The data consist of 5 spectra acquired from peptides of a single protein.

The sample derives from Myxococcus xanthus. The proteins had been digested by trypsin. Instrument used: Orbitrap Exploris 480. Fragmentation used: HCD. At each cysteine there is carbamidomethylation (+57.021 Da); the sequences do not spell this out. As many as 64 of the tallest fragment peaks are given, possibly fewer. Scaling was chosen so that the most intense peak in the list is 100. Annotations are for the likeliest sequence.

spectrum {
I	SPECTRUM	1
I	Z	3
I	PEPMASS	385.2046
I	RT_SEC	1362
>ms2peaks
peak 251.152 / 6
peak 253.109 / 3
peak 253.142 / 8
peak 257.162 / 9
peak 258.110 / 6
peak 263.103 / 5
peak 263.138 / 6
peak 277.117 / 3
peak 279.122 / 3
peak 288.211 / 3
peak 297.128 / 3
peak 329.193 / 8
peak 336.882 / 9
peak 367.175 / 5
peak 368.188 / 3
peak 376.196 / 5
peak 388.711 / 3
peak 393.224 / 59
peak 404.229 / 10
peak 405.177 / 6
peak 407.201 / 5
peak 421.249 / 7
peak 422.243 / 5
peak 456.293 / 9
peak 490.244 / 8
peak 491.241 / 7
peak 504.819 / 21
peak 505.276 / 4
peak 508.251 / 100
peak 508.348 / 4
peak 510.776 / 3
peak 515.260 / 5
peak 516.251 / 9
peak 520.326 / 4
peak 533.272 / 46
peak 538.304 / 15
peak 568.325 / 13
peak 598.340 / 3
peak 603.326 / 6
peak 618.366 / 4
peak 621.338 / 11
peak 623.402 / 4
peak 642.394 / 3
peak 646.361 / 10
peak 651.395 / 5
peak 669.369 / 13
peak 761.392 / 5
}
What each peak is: 393.224: y3, 508.251: y4, 621.338: y5, 257.162: b2, 533.272: b4, 646.361: b5, 761.392: b6, 490.244: b8 2+, 376.196: y3-NH3, 603.326: y5-H2O, 368.188: b3-H2O, 515.260: b4-H2O, 516.251: b4-NH3, 505.276: a4, 618.366: a5, 258.110: internal QE, 263.103: internal DF, 277.117: internal EF, 405.177: internal QEF
Peptide: KQEFLDFAR
Estimated confidence: 0.99

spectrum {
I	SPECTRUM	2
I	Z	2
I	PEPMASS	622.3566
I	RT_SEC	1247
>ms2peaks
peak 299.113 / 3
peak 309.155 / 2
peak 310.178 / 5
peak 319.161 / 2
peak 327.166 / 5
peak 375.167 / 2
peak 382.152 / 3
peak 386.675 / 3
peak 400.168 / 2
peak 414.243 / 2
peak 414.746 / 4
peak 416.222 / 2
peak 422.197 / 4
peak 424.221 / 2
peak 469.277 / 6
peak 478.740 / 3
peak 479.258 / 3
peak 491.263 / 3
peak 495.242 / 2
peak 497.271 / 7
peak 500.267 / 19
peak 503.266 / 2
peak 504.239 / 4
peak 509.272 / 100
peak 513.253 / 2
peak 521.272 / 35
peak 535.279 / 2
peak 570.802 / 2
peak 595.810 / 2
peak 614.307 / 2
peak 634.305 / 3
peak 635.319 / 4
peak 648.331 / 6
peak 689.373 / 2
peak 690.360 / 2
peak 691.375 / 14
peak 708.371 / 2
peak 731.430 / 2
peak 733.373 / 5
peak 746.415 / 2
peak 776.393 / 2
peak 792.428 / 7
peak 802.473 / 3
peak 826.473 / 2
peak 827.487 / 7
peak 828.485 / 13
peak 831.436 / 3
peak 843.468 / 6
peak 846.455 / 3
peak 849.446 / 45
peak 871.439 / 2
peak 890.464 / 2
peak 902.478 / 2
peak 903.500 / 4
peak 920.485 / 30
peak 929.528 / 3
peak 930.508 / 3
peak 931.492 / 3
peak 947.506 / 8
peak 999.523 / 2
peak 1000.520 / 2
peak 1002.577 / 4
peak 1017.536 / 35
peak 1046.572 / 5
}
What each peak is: 310.178: y2, 424.221: y3, 521.272: y4, 691.375: y6, 792.428: y7, 849.446: y8, 920.485: y9, 1017.536: y10, 509.272: y10 2+, 503.266: y4-H2O, 831.436: y8-H2O, 416.222: y8-H2O 2+, 902.478: y9-H2O, 999.523: y10-H2O, 1000.520: y10-NH3, 500.267: y10-H2O 2+, 327.166: internal PAGT, 375.167: internal PNY, 497.271: internal PAGTGL
Peptide: LIPAGTGLPNYK
Estimated confidence: 0.99

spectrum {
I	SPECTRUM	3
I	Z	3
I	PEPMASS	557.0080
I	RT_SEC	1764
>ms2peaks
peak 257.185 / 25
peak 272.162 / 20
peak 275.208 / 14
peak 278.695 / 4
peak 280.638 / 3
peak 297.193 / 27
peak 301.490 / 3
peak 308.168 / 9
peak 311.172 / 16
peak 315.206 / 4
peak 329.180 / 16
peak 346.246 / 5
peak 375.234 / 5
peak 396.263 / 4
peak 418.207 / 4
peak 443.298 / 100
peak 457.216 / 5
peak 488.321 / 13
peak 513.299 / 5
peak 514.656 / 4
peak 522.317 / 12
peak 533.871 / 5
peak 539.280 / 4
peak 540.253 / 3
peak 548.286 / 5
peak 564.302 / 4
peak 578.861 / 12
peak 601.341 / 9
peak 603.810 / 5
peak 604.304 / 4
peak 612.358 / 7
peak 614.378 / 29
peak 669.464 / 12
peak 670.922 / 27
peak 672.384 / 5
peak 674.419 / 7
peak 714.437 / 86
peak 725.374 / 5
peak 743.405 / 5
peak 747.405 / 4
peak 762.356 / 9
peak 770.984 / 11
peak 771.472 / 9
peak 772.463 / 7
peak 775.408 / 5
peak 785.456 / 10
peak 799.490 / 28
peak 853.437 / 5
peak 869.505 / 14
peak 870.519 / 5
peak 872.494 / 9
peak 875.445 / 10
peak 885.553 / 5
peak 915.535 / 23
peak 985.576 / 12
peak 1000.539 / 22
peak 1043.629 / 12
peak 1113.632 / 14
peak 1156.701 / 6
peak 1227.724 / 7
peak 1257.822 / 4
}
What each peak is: 275.208: y2, 346.246: y3, 443.298: y4, 278.695: y5 2+, 669.464: y6, 915.535: y8, 1043.629: y9, 522.317: y9 2+, 1156.701: y10, 578.861: y10 2+, 614.378: y11 2+, 670.922: y12 2+, 714.437: y13 2+, 770.984: y14 2+, 799.490: y15 2+, 329.180: b4, 513.299: b6, 869.505: b9, 1000.539: b10, 1113.632: b11, 311.172: b4-H2O, 272.162: internal SIA, 297.193: internal PAK
Peptide: AGISIALKDMIIPAKK
Estimated confidence: 0.99

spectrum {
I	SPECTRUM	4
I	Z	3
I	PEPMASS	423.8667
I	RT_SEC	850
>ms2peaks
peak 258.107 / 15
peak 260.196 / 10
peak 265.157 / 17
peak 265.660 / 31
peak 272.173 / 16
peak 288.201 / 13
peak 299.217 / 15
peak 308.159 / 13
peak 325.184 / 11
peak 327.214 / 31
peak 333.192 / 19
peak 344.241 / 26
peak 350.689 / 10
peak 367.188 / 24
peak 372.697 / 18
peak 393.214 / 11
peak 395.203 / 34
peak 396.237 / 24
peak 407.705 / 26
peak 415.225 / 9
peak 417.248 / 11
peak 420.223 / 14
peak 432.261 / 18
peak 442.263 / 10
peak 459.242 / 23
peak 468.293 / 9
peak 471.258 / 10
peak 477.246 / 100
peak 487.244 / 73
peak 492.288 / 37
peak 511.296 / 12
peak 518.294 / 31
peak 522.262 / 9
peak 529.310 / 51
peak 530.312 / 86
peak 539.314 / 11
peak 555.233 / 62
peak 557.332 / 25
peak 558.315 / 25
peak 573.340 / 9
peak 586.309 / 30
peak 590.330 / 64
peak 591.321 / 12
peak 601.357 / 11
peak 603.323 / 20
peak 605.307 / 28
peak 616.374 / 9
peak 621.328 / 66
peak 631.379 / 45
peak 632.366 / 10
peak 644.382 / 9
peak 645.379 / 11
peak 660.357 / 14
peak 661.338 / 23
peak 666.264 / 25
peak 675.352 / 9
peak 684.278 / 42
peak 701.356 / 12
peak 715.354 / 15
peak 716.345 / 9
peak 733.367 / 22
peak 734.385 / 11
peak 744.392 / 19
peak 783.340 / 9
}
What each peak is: 395.203: y3, 555.233: y4, 684.278: y5, 783.340: y6, 327.214: b3, 487.244: b4, 586.309: b5, 715.354: b6, 666.264: y5-H2O, 299.217: a3, 558.315: a5
Peptide: RGICVECYGR
Estimated confidence: 0.99

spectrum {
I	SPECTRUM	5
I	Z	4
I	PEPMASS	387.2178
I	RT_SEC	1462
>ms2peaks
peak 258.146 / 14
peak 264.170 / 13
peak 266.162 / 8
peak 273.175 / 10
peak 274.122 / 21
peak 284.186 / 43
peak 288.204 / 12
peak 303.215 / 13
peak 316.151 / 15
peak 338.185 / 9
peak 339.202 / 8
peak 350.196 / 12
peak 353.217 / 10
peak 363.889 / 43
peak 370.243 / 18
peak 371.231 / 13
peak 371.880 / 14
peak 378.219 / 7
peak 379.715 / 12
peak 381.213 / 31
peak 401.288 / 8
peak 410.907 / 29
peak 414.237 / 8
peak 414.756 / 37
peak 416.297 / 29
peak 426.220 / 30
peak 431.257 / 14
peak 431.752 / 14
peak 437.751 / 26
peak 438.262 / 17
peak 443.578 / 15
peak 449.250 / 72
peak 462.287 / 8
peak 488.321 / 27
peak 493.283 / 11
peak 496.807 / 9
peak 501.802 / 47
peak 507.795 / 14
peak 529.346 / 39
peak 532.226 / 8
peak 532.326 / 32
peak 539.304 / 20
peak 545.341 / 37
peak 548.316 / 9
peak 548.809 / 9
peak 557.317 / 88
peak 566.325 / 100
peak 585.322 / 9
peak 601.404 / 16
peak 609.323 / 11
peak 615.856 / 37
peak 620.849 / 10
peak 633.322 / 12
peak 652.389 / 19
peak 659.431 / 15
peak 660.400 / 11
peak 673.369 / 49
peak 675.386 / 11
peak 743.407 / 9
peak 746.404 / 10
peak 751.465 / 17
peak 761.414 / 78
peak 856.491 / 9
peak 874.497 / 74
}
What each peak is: 303.215: y2, 416.297: y3, 545.341: y4, 273.175: y4 2+, 761.414: y6, 381.213: y6 2+, 874.497: y7, 437.751: y7 2+, 501.802: y8 2+, 566.325: y9 2+, 615.856: y10 2+, 410.907: y10 3+, 673.369: y11 2+, 449.250: y11 3+, 316.151: b3, 264.170: y4-H2O 2+, 743.407: y6-H2O, 856.491: y7-H2O, 493.283: y8-NH3 2+, 557.317: y9-H2O 2+, 258.146: internal EK, 353.217: internal EKL-H2O, 371.231: internal EKL
Peptide: SLDVEKLSEELRK
Estimated confidence: 0.99

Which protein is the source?
DNA-directed RNA polymerase subunit beta' (rpoC, Q1D7U2).

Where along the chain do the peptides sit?
SLDVEKLSEELRK (192-204), AGISIALKDMIIPAKK (623-638), KQEFLDFAR (638-646), RGICVECYGR (883-892), LIPAGTGLPNYK (1347-1358).

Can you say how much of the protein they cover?
They cover 59 of 1403 residues (4%).